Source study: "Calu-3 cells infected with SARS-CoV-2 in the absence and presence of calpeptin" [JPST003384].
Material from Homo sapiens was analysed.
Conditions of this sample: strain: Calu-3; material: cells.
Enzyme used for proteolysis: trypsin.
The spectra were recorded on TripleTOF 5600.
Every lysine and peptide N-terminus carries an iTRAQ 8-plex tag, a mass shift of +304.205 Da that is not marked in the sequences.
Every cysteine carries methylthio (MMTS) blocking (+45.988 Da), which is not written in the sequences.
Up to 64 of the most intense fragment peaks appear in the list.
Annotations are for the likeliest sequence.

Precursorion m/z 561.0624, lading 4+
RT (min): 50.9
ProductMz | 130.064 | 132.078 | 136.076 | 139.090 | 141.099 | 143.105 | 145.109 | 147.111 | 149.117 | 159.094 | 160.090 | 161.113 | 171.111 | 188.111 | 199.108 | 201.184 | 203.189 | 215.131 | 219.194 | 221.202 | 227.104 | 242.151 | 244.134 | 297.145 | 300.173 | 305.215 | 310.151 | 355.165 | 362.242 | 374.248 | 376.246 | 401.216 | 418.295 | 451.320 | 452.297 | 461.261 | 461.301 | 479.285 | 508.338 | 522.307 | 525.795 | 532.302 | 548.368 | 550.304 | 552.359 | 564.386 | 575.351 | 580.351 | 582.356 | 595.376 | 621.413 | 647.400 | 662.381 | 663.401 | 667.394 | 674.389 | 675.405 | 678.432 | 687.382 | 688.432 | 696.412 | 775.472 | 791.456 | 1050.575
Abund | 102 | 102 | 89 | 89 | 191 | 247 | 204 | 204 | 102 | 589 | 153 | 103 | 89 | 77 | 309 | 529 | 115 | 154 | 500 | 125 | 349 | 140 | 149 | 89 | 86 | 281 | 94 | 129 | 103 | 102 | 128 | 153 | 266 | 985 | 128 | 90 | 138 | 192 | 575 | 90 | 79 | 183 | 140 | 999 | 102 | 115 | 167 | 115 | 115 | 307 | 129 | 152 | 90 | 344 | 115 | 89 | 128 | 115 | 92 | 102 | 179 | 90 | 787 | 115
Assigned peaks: 550.304 b3 | 451.320 y1 | 791.456 b5 | 159.094 immonium W | 508.338 y2 | 227.104 internal PE | 663.401 b4 | 199.108 internal TP | 595.376 y3 | 305.215 whole tag | 479.285 b2 | 532.302 b3-H2O | 696.412 y4 | 242.151 internal LQ | 355.165 internal PEQ | 1050.575 y7 | 461.261 b2-H2O | 300.173 internal WL | 525.795 y7^2
Plausible peptides:
  SSALQWLTPEQTSGK (near certain)
Molecular formula: C85[13C]14H161N25[15N]2O31 | Calculated mass: 2240.2262 Da | Share of listed intensity explained: 51% | Cleavages seen: 9 of 14 | Taxon: Homo sapiens | Order not fixed by the main ion series: S1-S2, W6-T8, P9-Q11